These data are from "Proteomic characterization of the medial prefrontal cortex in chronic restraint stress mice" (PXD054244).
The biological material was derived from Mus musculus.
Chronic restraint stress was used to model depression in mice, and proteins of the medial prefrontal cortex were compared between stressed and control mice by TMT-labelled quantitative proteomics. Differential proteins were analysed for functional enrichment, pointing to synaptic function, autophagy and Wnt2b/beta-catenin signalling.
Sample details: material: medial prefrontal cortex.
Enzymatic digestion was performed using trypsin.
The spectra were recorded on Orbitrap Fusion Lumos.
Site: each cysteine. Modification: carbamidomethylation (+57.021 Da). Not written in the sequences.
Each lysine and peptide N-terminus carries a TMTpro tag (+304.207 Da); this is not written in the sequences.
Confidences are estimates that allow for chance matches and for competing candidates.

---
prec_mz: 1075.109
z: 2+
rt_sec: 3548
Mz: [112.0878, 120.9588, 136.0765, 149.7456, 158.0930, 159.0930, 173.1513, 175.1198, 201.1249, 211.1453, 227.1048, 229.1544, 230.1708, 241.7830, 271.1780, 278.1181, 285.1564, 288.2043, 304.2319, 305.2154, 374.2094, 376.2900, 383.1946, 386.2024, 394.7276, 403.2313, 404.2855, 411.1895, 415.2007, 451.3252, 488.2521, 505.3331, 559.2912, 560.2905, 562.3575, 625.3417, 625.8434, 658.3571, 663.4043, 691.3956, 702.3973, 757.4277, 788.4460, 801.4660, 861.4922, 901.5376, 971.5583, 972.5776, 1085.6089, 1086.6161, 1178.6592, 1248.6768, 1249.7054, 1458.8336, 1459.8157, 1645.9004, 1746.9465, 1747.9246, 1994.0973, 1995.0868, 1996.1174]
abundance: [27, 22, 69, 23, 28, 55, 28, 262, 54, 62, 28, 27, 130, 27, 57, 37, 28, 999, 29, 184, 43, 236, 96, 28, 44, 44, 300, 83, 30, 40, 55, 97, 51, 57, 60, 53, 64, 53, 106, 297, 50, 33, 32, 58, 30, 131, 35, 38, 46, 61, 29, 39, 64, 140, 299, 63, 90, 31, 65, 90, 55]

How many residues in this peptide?
16 residues in total.

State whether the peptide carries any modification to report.
No modifications to list.

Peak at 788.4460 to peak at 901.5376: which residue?
Between the peaks lies a gap of 113.0916, matching leucine or isoleucine (L/I), for which the residue mass is 113.0841.

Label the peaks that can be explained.
y1 = 175.1198, y2 = 288.2043, y3 = 403.2313, y5 = 702.3973, y6 = 801.4660, y8 = 971.5583, y9 = 1085.6089, y10 = 1248.6768, y12 = 1458.8336, b1 = 404.2855, b2 = 505.3331, b3 = 562.3575, b4 = 691.3956, b5 = 788.4460, b6 = 901.5376, b8 = 1178.6592, y1-NH3 = 158.0930, y2-NH3 = 271.1780, y3-NH3 = 386.2024, a1 = 376.2900, a4 = 663.4043, int PL = 211.1453, int EP = 227.1048, int NAV = 285.1564, int PLY = 374.2094, int WLD = 415.2007, int PLYN = 488.2521, int PLYNA = 559.2912, int PLYNAV = 658.3571, imm(R-NH3) = 112.0878, imm(Y) = 136.0765, imm(W) = 159.0930, cleaved tag = 305.2154, y9 isotope = 1086.6161

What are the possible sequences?
1) VTGEPLYNAVVWLDLR: 0.99

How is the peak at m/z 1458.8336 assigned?
What appears at m/z 1458.8336 is y12, namely the last 12 residues (PLYNAVVWLDLR), charge 1+.

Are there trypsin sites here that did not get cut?
Count: 0.